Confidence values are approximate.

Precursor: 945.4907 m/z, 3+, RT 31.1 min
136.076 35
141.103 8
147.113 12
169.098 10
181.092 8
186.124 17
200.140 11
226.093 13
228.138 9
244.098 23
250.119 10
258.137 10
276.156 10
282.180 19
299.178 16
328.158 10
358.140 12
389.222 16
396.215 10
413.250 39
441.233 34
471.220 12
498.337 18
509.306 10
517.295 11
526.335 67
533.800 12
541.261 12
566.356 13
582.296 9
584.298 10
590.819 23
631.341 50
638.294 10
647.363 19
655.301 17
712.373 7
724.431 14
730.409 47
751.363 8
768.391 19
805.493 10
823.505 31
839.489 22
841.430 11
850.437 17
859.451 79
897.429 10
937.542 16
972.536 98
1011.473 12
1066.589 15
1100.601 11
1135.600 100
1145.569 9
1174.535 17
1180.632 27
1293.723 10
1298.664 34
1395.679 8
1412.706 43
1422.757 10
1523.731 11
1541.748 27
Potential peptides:
1) LK[Carbamidomethyl]NIPTVNENLENYYLEVNQLEK: 0.40
2) [Carbamidomethyl]-LKNIPTVNENLENYYLEVNQLEK: 0.35
3) something else: 0.25
Positional isomers that this scan does not fully resolve.
Observed mass: 2833.450 Da
What each peak is for the leading candidate: y9 (1135.600), y8 (972.536), y7 (859.451), b4 (526.335), y5 (631.341), y6 (730.409), y11 (1412.706), b3 (413.250), imm. Y (136.076), y10 (1298.664), b7 (823.505), y12 (1541.748), b10 (1180.632), b10²⁺ (590.819), b11²⁺ (647.363), b2-NH3 (282.180), a4 (498.337), int. PTVNEN (655.301), b14²⁺ (850.437), b8 (937.542), b9 (1066.589), b6 (724.431), int. NENL (471.220), b9²⁺ (533.800), int. PTVNE (541.261), y1 (147.113), y12-H2O (1523.731), y4 (517.295), y2 (276.156), b12 (1422.757), b4-NH3 (509.306), b7-H2O (805.493), b11 (1293.723), y11-NH3 (1395.679), b2-H2O²⁺ (141.103)

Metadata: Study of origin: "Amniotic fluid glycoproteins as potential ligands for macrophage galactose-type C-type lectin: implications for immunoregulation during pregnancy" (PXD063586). The origin of the sample is Homo sapiens. Lectin (MGL, WFL, VVL) pull-down from amniotic fluid; TCEP reduction, MMTS alkylation, trypsin digestion; Evosep One with PepSep C18 column (44 or 88 min gradient); Orbitrap Exploris 480, positive mode, DDA top 40, HCD. Peptides were produced with trypsin as the protease. The instrument used was Orbitrap Exploris 480.